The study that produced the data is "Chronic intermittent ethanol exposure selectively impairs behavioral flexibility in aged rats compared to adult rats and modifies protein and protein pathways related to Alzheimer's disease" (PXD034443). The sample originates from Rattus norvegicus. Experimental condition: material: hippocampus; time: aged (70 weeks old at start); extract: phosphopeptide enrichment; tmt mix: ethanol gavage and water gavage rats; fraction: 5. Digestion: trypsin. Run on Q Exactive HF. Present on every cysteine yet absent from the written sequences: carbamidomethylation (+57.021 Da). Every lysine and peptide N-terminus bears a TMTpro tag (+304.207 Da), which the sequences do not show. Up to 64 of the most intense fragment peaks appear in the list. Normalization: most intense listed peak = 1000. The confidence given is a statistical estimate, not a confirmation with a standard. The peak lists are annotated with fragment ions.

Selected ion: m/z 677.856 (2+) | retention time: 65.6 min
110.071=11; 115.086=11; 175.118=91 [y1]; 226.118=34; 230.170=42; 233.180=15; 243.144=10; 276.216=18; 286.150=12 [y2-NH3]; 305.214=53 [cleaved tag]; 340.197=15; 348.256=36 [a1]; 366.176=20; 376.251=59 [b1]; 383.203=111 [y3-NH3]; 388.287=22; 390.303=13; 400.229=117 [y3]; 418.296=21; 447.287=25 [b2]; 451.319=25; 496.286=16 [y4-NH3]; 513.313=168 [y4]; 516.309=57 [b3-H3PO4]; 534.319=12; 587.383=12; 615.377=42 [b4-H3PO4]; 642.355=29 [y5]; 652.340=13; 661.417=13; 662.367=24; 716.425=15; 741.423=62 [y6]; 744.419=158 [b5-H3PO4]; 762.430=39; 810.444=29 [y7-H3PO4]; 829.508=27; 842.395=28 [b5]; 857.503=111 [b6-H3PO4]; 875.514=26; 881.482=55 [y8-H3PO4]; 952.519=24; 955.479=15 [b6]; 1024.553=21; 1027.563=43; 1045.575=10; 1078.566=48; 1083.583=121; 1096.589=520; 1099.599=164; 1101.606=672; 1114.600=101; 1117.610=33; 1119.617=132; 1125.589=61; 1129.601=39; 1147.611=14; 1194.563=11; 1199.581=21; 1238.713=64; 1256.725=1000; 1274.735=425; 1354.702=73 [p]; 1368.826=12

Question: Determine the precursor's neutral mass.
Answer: Mass (neutral) 1353.697 Da, computed as (m/z − 1.00728) × 2.

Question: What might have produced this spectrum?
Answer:
1) AAS[Phospho]VELPQR - 0.99

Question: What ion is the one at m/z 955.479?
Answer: Peak m/z 955.479 -> b6: the first 6 residues (AASVEL), charge 1+.

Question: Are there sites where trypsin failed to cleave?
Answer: The peptide contains none.